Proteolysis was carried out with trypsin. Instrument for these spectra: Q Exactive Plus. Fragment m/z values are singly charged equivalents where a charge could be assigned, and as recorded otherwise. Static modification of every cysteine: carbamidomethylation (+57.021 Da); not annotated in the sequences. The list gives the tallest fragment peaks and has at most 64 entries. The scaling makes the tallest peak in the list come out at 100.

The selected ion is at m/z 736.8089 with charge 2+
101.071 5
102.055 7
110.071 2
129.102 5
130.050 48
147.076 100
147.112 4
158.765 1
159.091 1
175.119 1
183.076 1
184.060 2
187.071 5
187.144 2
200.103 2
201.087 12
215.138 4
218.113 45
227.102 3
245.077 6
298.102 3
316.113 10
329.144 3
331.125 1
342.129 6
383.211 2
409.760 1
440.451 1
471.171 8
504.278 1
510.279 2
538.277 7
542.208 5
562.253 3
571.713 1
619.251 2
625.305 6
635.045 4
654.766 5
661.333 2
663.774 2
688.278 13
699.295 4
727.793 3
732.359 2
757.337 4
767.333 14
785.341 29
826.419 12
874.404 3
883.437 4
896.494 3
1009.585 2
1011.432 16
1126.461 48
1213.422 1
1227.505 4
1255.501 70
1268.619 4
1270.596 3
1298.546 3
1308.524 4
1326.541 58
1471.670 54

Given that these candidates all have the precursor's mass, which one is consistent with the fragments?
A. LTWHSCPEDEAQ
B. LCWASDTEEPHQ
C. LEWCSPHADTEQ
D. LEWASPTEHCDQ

A
Matches (b and y ions) = 12 for A, 3 for B, 3 for C and 3 for D.

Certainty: 99%
Peak assignments: 101.071 -> immonium Q, 102.055 -> immonium E, 110.071 -> immonium H, 130.050 -> y1-NH3, 147.076 -> y1, 159.091 -> immonium W, 187.144 -> a2, 200.103 -> y2-H2O, 201.087 -> y2-NH3, 215.138 -> b2, 218.113 -> y2, 227.102 -> int. PE, 245.077 -> int. ED, 298.102 -> int. DEA-H2O, 316.113 -> int. DEA, 329.144 -> y3-H2O, 342.129 -> int. PED, 383.211 -> b3-H2O, 471.171 -> int. PEDE, 510.279 -> a4, 538.277 -> b4, 542.208 -> int. PEDEA, 619.251 -> b10-H2O++, 625.305 -> b5, 654.766 -> b11-H2O++, 663.774 -> b11++, 688.278 -> y6, 767.333 -> b6-H2O, 785.341 -> b6, 1011.432 -> b8, 1126.461 -> b9, 1227.505 -> a10, 1255.501 -> b10, 1298.546 -> a11, 1308.524 -> b11-H2O, 1326.541 -> b11